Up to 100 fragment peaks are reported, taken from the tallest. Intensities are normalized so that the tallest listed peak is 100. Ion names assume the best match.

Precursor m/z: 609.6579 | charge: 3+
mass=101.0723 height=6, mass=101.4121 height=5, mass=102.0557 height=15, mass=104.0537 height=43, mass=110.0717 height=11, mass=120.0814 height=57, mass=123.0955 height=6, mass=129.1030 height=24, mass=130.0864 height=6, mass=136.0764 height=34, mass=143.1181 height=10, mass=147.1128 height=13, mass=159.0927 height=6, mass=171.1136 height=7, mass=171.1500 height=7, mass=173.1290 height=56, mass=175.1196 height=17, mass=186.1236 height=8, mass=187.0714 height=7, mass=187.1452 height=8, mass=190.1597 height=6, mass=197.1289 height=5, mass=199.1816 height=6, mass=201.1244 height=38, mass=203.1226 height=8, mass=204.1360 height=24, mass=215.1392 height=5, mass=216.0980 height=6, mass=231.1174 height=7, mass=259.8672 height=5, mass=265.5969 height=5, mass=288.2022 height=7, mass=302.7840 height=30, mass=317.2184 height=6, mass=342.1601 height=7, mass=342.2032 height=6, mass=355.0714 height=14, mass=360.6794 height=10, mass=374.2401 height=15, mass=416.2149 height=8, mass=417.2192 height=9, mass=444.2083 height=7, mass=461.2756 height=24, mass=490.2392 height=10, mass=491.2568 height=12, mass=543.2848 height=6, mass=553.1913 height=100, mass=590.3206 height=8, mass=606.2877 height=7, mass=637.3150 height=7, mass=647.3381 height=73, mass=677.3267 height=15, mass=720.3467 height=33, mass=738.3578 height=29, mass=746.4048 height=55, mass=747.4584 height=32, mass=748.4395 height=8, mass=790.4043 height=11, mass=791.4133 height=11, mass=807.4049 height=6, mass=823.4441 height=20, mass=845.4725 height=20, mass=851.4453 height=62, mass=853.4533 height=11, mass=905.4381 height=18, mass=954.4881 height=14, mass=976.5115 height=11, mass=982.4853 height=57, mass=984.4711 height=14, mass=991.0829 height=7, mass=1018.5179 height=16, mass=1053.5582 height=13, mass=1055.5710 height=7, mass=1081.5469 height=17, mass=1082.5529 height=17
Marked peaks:
ion	m/z
y7+	647.3381
b7+	851.4453
b8+	982.4853
immonium F	120.0814
y8+	746.4048
immonium M	104.0537
b6-H2O+	720.3467
b6+	738.3578
y1-H2O+	129.1030
y5+	461.2756
y2+	204.1360
y9+	845.4725
a7+	823.4441
b9+ iso1	1082.5529
b9+	1081.5469
y4+	374.2401
immonium E	102.0557
a8+	954.4881
y1+	147.1128
a9+	1053.5582
y10+	976.5115
b6-H2O++	360.6794
GL-CO internal	143.1181
b4+	490.2392
b7-H2O++	417.2192
TL-CO internal	187.1452
y2-H2O+	186.1236
MV-CO internal	203.1226
y6+	590.3206
GL internal	171.1136
GE internal	187.0714
b5+	637.3150
MV internal	231.1174
y15++	807.4049
y1-NH3+	130.0864
y3+	317.2184
TL internal	215.1392
TL-H2O internal	197.1289
Possible sequences:
1. RGFEFTLMVVGESGLGK (near certain)
Intensity explained: 57% | Bond coverage: 14 of 16 | Measured neutral mass: 1825.952 Da

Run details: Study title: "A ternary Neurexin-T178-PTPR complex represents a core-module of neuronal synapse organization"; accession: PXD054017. Species in the dataset: Mus musculus and Rattus norvegicus. Enzyme used for proteolysis: trypsin. How were the ions fragmented? By HCD.